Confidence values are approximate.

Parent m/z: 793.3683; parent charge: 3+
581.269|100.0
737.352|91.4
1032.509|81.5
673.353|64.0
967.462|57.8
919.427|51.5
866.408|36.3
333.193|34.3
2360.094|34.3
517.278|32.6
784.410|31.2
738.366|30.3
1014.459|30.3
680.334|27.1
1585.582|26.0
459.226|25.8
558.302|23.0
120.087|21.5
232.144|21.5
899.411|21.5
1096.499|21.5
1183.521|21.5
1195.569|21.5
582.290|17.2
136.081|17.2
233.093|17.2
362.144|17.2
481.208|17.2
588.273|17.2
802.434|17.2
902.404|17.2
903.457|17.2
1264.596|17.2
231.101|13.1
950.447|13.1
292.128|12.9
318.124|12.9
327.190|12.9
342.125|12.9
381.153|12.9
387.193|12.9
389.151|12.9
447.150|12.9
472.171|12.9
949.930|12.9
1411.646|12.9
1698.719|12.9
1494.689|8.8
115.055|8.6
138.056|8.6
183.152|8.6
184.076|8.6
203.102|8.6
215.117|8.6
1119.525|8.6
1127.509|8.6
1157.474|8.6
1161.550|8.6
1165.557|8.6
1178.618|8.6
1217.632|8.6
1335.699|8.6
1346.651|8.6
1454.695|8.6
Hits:
1) VPDFVETMIYSETEGVTM[Oxidation]TGR: 99%
PTMs: oxidation on M18
Chemical formula: C102H160N24O37S2
Calculated mass: 2377.0818 Da
Intensity explained: 54%
Bonds covered: 13 of 20
Precursor neutral mass: 2377.083 Da
Order taken from the database: V1-F4, E6-M8, T17-M18, G20-R21
Fragment annotation:
| m/z | ion |
|---|---|
| 215.117 | y2-NH3 |
| 232.144 | y2 |
| 333.193 | y3 |
| 459.226 | b4 |
| 517.278 | y5-CH4SO |
| 558.302 | b5 |
| 581.269 | y5 |
| 588.273 | int(PDFVE) |
| 680.334 | y6 |
| 737.352 | y7 |
| 866.408 | y8 |
| 902.404 | y16-NH3++ |
| 903.457 | y9-CH4SO |
| 919.427 | b8 |
| 967.462 | y9 |
| 1032.509 | b9 |
| 1096.499 | y10 |
| 1119.525 | y11-CH4SO |
| 1183.521 | y11 |
| 1195.569 | b10 |
| 1264.596 | b11-H2O |
| 1411.646 | b12 |
| 1494.689 | b13-H2O |

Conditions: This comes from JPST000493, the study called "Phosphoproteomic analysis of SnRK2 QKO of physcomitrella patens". The sample: organism: Physcomitrella patens. Enzymatic digestion was performed using trypsin. The instrument was TripleTOF 5600.